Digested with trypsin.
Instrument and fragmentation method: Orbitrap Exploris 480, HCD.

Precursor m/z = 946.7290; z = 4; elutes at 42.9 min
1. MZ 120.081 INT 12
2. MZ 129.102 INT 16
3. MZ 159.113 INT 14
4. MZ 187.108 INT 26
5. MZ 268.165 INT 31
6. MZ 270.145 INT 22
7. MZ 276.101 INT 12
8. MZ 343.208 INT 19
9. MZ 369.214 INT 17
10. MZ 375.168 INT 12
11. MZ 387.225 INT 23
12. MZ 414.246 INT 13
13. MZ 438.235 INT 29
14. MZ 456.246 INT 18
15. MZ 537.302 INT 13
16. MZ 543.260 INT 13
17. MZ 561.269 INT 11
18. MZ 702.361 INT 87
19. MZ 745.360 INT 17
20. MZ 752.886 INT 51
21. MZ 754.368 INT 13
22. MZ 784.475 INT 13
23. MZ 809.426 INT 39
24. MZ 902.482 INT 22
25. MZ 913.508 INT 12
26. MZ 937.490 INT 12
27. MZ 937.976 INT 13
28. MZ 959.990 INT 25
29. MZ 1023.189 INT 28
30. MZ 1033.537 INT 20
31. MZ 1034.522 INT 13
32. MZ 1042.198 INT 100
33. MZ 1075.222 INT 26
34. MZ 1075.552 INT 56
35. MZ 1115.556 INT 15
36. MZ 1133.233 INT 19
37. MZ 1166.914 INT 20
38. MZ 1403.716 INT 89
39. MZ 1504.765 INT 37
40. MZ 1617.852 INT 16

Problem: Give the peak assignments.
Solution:
343.208	y3+
414.246	y4+
784.475	y7+
913.508	y8+
1403.716	y12+
702.361	y12++
1504.765	y13+
752.886	y13++
1617.852	y14+
809.426	y14++
902.482	y16++
959.990	y17++
1033.537	y18++
1023.189	y26+++
1042.198	y27+++
1075.222	y28+++
1133.233	y29+++
1166.914	y30+++
187.108	b2+
387.225	b4+
561.269	b5+
268.165	b3-H2O+
369.214	b4-H2O+
543.260	b5-H2O+
159.113	a2+
276.101	internal TC(pam)
375.168	internal VTC(pam)
120.081	F immonium
1075.552	y28+++ 13C

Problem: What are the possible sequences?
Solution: VSVTC(pam)VGPENRITQYFDSVITPETYEKELAPAR
Estimated probability: 90%